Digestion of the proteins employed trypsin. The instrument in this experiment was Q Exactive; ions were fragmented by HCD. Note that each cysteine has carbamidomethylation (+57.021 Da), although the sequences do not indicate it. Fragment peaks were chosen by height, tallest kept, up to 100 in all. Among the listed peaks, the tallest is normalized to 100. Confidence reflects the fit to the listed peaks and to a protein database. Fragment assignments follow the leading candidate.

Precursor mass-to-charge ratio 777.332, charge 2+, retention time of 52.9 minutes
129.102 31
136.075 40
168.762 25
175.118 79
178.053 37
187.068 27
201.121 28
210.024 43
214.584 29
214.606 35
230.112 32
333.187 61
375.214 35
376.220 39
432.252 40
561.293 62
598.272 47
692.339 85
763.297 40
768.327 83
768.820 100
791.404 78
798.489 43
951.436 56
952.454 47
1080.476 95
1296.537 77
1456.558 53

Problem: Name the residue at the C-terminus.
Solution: R = arginine.

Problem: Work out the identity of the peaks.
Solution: 175.118 = y1 | 333.187 = y3 | 432.252 = y4 | 561.293 = y5 | 692.339 = y6 | 791.404 = y7 | 951.436 = y8 | 1080.476 = y9 | 1296.537 = y11 | 230.112 = a2 | 768.327 = precursor-H2O(2+) | 768.820 = precursor-NH3(2+)

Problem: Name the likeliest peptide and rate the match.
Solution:
  QESEECVMEVSAR (confident, 99%)

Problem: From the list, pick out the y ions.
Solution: y1, y3, y4, y5, y6, y7, y8, y9 and y11.

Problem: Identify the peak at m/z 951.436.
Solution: It is y8 at m/z 951.436: the last 8 residues (CVMEVSAR), charge 1+.

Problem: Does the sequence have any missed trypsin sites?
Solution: None.

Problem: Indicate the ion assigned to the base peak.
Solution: The peak at m/z 768.820 is precursor-NH3(2+): the whole peptide after loss of ammonia.